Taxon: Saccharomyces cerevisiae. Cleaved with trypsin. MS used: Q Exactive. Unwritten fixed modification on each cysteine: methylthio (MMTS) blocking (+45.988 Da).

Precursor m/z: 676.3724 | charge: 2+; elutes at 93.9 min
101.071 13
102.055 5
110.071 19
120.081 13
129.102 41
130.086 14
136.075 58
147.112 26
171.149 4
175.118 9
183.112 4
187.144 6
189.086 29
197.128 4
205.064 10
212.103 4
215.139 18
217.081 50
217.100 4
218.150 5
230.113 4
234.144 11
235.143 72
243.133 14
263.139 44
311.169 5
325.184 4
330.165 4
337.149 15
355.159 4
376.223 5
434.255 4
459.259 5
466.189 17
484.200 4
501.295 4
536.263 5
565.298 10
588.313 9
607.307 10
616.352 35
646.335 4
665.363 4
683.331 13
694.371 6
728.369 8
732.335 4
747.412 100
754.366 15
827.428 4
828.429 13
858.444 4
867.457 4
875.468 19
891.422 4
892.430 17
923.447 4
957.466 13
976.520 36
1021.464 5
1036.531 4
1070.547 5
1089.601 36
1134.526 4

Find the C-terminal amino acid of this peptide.
R, that is, arginine.

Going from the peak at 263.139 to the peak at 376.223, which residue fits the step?
The two peaks differ by 113.084; this matches leucine or isoleucine (L/I), residue mass 113.084.

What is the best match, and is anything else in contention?
YVLTQPNVYVR
Confidence: 99%
Not ruled out: -

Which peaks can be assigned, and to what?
[(175.12, "y1"), (747.41, "y6"), (875.47, "y7"), (976.52, "y8"), (1089.60, "y9"), (263.14, "b2"), (376.22, "b3"), (858.44, "y7-NH3"), (459.26, "b4-H2O"), (235.14, "a2"), (187.14, "int. LT-CO"), (197.13, "int. LT-H2O"), (212.10, "int. PN"), (215.14, "int. LT"), (230.11, "int. TQ"), (311.17, "int. PNV"), (101.07, "immonium Q"), (136.08, "immonium Y")]

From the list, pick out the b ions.
b2 and b3.